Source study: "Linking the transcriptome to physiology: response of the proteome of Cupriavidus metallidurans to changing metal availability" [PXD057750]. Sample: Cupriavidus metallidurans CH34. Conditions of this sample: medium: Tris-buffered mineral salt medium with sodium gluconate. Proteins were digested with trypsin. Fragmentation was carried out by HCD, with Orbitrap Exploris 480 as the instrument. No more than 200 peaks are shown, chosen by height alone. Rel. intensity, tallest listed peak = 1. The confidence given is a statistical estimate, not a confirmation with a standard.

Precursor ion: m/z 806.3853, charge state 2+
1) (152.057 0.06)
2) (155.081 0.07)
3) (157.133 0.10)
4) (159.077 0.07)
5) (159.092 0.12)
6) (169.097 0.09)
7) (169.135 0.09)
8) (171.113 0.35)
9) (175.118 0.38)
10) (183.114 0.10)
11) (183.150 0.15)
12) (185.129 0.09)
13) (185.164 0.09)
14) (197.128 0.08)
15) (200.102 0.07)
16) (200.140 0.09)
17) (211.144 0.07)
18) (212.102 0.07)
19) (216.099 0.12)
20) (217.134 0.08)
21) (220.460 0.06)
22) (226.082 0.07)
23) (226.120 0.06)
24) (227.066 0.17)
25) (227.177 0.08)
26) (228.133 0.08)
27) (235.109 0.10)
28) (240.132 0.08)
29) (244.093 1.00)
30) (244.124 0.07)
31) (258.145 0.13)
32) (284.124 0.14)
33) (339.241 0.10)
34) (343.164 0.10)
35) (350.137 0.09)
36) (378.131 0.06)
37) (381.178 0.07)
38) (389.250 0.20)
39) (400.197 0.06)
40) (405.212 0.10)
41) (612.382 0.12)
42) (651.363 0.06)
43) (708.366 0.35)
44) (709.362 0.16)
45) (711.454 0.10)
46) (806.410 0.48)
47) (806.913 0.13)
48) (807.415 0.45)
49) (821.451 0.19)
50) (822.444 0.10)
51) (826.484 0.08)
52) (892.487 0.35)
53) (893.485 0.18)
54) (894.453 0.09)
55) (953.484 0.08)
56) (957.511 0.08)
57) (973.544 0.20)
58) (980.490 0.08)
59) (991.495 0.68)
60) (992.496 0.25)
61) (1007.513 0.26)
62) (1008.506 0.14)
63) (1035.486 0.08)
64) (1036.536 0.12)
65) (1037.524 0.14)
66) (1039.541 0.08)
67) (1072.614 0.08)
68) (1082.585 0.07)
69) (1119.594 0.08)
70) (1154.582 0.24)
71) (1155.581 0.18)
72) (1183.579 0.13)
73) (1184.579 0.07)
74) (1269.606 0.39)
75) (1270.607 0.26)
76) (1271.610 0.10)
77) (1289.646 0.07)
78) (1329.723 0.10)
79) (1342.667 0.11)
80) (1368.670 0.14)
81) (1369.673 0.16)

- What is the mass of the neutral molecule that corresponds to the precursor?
  Neutral mass = 2 × (m/z − 1.00728) = 1610.756 Da.

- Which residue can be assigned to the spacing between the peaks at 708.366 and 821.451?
  It works out to 113.085, which fits leucine or isoleucine (L/I) (residue mass 113.084).

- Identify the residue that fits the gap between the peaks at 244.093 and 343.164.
  Spacing 99.071 -> valine (V), residue mass 99.068.

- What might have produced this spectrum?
  1. DQVDFDALGFDLTR (0.99)

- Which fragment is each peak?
  175.12 = y_1+ | 389.25 = y_3+ | 708.37 = y_6+ | 821.45 = y_7+ | 892.49 = y_8+ | 1007.51 = y_9+ | 1154.58 = y_10+ | 1269.61 = y_11+ | 1368.67 = y_12+ | 244.09 = b_2+ | 343.16 = b_3+ | 226.08 = b_2-H2O+ | 227.07 = b_2-NH3+ | 216.10 = a_2+ | 378.13 = int. DFD | 893.49 = y_8+ M+1 | 1155.58 = y_10+ M+1 | 1270.61 = y_11+ M+1 | 1271.61 = y_11+ M+2 | 1369.67 = y_12+ M+1